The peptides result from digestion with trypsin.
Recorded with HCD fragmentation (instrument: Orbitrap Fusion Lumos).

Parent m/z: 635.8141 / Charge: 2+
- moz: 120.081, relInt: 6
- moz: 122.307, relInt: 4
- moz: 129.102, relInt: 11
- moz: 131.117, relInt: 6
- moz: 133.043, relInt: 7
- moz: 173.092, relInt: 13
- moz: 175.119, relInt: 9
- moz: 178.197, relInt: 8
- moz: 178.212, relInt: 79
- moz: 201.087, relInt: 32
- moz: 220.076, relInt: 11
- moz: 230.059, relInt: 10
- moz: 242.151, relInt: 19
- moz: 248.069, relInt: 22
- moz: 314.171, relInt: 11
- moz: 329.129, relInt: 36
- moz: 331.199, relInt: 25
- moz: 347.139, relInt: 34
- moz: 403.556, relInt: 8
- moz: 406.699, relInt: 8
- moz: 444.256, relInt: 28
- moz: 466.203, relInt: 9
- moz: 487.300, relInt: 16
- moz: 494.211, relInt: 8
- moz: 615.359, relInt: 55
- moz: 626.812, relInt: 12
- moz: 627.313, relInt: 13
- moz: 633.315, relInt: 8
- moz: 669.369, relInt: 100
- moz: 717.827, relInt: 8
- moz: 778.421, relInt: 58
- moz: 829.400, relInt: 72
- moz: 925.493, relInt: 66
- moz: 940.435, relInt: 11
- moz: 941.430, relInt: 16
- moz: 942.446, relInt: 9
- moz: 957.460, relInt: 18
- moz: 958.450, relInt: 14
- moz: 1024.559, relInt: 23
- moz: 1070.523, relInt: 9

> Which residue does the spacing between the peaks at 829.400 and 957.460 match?
The separation is 128.060, consistent with glutamine (Q) at residue mass 128.059.

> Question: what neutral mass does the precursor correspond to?
Applying (m/z − 1.00728) × 2 yields 1269.614 Da.

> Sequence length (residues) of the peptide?
11 amino acid residues.

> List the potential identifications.
#1 AELQC(cam)PQPATR: secure, 99%

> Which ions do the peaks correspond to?
* 133.04 = imm(C(cam))
* 173.09 = a2
* 175.12 = y1
* 201.09 = b2
* 314.17 = b3
* 444.26 = y4
* 626.81 = precursor-H2O(2+)
* 627.31 = precursor-H2O(2+) iso1
* 669.37 = y6
* 829.40 = y7
* 940.44 = y8-NH3
* 957.46 = y8

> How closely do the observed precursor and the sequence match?
Error +0.1 ppm vs. calculated m/z 635.8141.